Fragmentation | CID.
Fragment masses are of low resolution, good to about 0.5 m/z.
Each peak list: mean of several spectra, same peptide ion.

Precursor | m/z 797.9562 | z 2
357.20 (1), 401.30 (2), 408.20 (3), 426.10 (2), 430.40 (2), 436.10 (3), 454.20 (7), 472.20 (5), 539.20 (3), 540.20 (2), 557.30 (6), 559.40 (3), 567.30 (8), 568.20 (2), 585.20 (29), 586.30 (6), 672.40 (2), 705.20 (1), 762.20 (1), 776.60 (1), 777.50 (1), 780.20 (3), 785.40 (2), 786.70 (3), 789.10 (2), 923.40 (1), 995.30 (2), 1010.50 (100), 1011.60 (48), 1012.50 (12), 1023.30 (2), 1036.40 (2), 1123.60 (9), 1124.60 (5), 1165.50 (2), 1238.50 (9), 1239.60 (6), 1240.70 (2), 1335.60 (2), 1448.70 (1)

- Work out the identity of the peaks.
  559.40 = y5+ | 672.40 = y6+ +L | 1010.50 = y9+ +PQL | 1123.60 = y10+ +I | 1238.50 = y11+ +D | 472.20 = b5+ | 585.20 = b6+ +I | 923.40 = b9+ +PQL | 1165.50 = b11+ +LE | 1335.60 = b13+ +AV | 1448.70 = b14+ +L | 454.20 = b5-H2O+ | 567.30 = b6-H2O+ | 557.30 = a6+ | 568.20 = b6-H2O+ 13C | 586.30 = b6+ 13C | 1011.60 = y9+ 13C | 1124.60 = y10+ 13C | 1239.60 = y11+ 13C

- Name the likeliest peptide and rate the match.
  ADGLDIPQLLEAVLK
Est. probability: 99%

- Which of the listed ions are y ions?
  y5, y6, y9, y10 and y11.